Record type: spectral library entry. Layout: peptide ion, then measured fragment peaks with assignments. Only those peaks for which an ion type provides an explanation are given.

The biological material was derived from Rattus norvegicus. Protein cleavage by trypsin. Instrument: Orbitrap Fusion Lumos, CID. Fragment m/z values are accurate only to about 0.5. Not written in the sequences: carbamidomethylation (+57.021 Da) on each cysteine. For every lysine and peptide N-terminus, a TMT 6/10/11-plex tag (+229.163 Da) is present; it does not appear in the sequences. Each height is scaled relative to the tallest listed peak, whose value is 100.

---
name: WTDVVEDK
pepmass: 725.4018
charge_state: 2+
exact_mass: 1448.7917
peaks:
  376.26: 58  # y1
  416.19: 18  # b1
  473.29: 12  # y2-H2O
  491.23: 25  # y2
  620.24: 16  # y3
  632.31: 100  # b3
  713.27: 18  # b4-H2O
  716.19: 40  # p-H2O^2+
  719.27: 17  # y4
  818.39: 84  # y5
  830.44: 15  # b5
  933.56: 11  # y6
  959.46: 21  # b6
  1034.55: 35  # y7
  1074.49: 82  # b7
Posterior probability: 99%